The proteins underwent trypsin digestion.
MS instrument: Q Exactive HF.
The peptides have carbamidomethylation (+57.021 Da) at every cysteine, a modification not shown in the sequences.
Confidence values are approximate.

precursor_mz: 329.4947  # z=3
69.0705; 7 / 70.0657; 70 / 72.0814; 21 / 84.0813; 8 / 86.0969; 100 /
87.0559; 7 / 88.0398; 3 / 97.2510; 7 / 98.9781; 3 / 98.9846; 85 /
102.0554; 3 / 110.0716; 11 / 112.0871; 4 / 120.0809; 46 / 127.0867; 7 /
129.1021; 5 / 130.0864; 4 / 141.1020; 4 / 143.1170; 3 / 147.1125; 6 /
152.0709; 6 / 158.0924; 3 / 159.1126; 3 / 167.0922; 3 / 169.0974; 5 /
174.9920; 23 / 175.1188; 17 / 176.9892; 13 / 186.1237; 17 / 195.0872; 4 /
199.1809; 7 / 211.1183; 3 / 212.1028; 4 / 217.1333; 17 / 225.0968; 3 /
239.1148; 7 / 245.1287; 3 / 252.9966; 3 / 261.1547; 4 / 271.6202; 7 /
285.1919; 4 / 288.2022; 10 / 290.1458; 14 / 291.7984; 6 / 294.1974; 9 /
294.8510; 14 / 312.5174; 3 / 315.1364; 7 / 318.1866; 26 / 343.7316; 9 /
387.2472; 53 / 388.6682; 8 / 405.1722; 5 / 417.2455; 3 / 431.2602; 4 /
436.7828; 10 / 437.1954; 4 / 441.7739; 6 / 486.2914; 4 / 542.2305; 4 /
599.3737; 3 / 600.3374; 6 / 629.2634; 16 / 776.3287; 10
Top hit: IPFSHDDR
Reliability: high, 99%
Competing matches: -
Formula: C43H63N13O14; Monoisotopic mass: 985.4617 Da; Error: +0.5 ppm; Intensity explained: 45%; Bonds covered: 7 of 7; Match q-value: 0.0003; Order not fixed by the main ion series: none
Fragment matches:
86.0969 L/I immonium
70.0657 P immonium
120.0809 F immonium
175.1188 y_1
217.1333 int. PF-CO
629.2634 y_5
290.1458 y_2
110.0716 H immonium
776.3287 y_6
388.6682 y_6++
315.1364 y_5++
271.6202 y_4++
291.7984 y_7+++
405.1722 y_3
437.1954 y_7++
112.0871 R-NH3 immonium
542.2305 y_4
88.0398 D immonium
245.1287 int. PF
225.0968 int. SH
158.0924 y_1-NH3